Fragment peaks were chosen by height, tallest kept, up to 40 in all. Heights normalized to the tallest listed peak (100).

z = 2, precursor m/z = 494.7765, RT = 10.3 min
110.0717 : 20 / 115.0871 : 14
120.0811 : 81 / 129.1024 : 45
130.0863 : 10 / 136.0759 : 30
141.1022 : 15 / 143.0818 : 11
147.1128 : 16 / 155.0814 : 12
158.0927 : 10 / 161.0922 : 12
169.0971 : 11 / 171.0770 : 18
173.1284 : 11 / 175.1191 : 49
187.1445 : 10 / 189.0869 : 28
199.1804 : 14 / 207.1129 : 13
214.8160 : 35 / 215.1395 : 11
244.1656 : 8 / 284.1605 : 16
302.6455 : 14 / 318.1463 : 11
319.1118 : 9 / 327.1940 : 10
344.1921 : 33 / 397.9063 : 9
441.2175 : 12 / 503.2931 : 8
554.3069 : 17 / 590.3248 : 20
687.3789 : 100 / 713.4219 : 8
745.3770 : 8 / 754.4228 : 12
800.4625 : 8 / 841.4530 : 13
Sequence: TSSPLQISR (probable)
Modified residues: none
Theoretical neutral mass: 987.5349 Da
Mass error: +3.6 ppm
Matched intensity: 17%
Bonds covered: 3 of 8
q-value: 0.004
Protein: FAD-binding domain-containing protein (LOC100836555, I1HJF9)
Neutral mass: 987.538 Da
Interpreted peaks: 175.1191 -> y1 | 503.2931 -> y4 | 800.4625 -> y7 | 189.0869 -> b2 | 158.0927 -> y1-NH3 | 171.0770 -> b2-H2O | 161.0922 -> a2

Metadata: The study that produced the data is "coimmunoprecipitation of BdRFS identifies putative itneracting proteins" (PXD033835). The sample comes from Brachypodium distachyon. Conditions of this sample: material: leaf; health: healthy; extract: co-immunoprecipitation eluate, in-gel trypsin digest. Enzyme: trypsin. Mass spectrometer Q Exactive HF, fragmentation HCD.